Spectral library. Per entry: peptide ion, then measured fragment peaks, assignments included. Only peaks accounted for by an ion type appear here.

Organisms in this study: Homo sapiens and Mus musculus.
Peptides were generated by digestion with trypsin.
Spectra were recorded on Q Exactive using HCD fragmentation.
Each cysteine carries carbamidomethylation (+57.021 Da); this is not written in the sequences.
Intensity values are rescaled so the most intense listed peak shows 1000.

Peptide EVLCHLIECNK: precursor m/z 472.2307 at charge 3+
110.0714:496 imm H
129.1023:1000 y1-H2O
130.0863:290 y1-NH3
147.1130:645 y1
201.1232:926 a2
211.1078:171 b2-H2O
261.1589:549 y2
411.1812:472 int. LCH
421.1877:215 y3
457.2311:552 y7(2+)
537.2450:446 y8(2+)
550.2239:298 y4
593.7894:178 y9(2+)
663.3141:369 y5
776.3971:387 y6
Confidence: very strong, 99%

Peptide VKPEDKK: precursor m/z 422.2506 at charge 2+
129.1022:1000 y1-H2O
130.0864:86 y1-NH3
147.1128:250 y1
228.1703:68 b2
275.2072:129 y2
308.6698:47 y5(2+)
372.7193:42 y6(2+)
390.2365:57 y3
598.3191:43 y5-H2O
616.3297:512 y5
Confidence: very strong, 98%

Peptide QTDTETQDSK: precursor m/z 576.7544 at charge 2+
102.0551:182 imm E
129.1020:641 y1-H2O
130.0864:260 y1-NH3
147.1128:1000 y1
234.1449:742 y2
349.1705:271 y3
560.2680:224 y5-H2O
567.7488:380 precursor-H2O(2+)
707.3226:195 y6
923.4034:153 y8
Confidence: very strong, 99%

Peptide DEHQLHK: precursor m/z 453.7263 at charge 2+
102.0550:753 imm E
110.0714:527 imm H
129.1023:1000 y1-H2O
130.0865:406 y1-NH3
147.1128:904 y1
217.0820:223 a2
266.1617:215 y2-H2O
267.1456:191 y2-NH3
284.1714:227 y2
331.6904:367 y5(2+)
444.7234:315 precursor-H2O(2+)
445.2196:256 precursor-NH3(2+)
510.1958:287 b4
Confidence: very strong, 99%